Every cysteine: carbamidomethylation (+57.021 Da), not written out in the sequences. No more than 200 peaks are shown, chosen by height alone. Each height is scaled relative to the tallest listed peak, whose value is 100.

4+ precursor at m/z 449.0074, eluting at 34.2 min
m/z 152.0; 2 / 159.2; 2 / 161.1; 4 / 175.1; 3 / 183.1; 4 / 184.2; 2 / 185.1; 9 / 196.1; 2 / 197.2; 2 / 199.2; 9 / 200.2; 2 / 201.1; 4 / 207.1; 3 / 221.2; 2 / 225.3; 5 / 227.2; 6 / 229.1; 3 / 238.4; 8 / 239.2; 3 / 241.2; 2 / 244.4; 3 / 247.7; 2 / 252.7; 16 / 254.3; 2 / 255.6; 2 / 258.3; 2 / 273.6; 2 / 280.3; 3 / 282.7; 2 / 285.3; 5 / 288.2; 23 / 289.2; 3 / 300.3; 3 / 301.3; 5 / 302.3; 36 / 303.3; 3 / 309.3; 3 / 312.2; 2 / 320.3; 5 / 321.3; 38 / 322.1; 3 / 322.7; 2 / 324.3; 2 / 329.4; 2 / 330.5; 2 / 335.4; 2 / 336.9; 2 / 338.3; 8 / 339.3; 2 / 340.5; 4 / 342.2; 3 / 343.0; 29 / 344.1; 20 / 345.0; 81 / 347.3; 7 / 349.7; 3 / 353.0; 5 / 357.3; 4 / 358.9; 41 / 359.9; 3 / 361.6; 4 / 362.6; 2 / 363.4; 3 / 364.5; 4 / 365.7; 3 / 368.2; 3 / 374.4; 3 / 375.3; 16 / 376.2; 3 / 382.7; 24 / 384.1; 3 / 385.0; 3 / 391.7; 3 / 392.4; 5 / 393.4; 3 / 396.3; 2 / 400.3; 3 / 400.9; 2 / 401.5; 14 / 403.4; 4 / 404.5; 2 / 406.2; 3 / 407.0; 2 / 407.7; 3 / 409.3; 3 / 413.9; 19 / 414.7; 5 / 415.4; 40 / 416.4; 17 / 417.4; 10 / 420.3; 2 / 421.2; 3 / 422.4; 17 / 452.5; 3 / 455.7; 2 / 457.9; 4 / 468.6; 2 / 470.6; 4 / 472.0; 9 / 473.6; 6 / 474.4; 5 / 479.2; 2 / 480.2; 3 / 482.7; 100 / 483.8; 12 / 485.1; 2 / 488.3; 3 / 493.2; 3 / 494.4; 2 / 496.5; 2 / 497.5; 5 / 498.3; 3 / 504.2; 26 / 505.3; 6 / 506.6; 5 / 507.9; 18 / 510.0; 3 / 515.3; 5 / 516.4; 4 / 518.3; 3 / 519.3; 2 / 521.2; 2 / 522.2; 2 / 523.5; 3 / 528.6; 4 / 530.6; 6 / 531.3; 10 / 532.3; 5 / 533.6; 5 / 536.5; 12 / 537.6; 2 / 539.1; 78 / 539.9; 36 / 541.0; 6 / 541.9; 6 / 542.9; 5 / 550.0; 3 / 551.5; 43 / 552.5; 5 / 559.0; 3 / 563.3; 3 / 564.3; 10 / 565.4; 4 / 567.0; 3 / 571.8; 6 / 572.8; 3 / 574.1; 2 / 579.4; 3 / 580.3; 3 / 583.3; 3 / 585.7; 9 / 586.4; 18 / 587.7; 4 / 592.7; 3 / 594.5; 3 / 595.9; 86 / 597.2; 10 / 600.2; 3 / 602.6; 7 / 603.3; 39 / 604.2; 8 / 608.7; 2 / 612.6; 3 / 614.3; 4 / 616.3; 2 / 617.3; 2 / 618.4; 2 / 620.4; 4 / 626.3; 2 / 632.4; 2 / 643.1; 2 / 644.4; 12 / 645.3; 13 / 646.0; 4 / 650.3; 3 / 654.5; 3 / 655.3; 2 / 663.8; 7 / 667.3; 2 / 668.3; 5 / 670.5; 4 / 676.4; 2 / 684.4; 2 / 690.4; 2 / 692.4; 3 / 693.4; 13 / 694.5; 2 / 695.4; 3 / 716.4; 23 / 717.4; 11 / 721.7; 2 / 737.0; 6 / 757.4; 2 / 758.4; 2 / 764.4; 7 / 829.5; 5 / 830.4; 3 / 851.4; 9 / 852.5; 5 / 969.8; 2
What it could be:
  AR[+10.0083]HEVLLISAEQDK[+8.0142]R[+10.0083], probability 99%
Modifications: a heavy SILAC label on R2, a heavy SILAC label on K14 and a heavy SILAC label on R15 | Formula: C57[13C]18H129N15[15N]10O24 | Error: +3.1 ppm | Share of listed intensity explained: 43% | Backbone bonds with an ion: 11 of 14 | Protein's organism: Homo sapiens | Order not fixed by the main ion series: A1-H3, Q12-D13
Peaks accounted for: 185.1 = y1+ | 252.7 = b4++ | 302.3 = b5++ | 321.3 = y2+ | 358.9 = b6++ | 375.3 = b3+ | 376.2 = b3+ isotope | 382.7 = y6++ | 415.4 = b7++ | 472.0 = b8++ | 482.7 = y8++ | 504.2 = b4+ | 505.3 = b4+ isotope | 539.1 = y9++ | 564.3 = y4+ | 565.4 = y4+ isotope | 595.9 = y10++ | 603.3 = b5+ | 604.2 = b5+ isotope | 645.3 = y11++ | 693.4 = y5+ | 694.5 = y5+ isotope | 716.4 = b6+ | 717.4 = b6+ isotope | 764.4 = y6+ | 829.5 = b7+ | 830.4 = b7+ isotope | 851.4 = y7+ | 852.5 = y7+ isotope

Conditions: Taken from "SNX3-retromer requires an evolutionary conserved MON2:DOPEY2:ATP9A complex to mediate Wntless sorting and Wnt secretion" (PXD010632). Derived from Homo sapiens. SILAC-labelled (light/medium/heavy) RPE-1 cells lysed in NP40 buffer; GFP nanotrap immunoisolation; pooled beads eluted in LDS buffer; SDS-PAGE separation; LC-MS/MS on LTQ Orbitrap Velos. Sample conditions: strain: RPE-1; material: cell lysate; extract: GFP nanotrap immunoprecipitation; silac channels: GFP (light), GFP-SNX3 (medium), GFP-SNX12 (heavy). Proteins were subjected to digestion with trypsin. Spectra from LTQ Orbitrap Velos, fragmentation method CID. Fragment tolerance: 0.5 m/z.